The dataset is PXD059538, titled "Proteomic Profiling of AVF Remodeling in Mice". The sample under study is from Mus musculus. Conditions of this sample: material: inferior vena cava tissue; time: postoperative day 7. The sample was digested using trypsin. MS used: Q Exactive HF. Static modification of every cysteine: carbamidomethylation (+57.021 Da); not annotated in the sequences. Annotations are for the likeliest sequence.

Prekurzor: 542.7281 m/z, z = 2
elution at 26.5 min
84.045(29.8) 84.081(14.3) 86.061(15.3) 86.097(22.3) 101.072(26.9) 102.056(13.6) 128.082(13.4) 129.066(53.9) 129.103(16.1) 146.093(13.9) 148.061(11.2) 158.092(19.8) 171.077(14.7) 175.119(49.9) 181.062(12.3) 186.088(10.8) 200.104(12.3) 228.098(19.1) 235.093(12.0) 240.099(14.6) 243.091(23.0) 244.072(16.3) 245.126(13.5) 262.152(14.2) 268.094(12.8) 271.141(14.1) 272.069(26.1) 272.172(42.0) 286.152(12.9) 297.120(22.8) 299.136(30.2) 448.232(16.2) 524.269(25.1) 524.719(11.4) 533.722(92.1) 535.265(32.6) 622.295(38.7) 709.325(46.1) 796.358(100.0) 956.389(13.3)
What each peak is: y1+ +R (175.119); y2+ +S (262.152); y3+ +W (448.232); y4+ +S (535.265); y5+ +S (622.295); y6+ +S (709.325); y7+ +S (796.358); y8+ +C (956.389); y1-NH3+ (158.092); y2-NH3+ (245.126); b2-NH3+ (272.069); a1+ (101.072); prec-H2O++ (533.722); imm Q-NH3 (84.045)
Proposed peptides:
* QCSSSSWSR (99%)
Elemental formula: C42H65N15O17S; Error: +1.2 ppm; Matched intensity: 52%; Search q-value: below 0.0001; From protein: Basement membrane-specific heparan sulfate proteoglycan core protein (Hspg2, Q05793); Observed mass: 1083.442 Da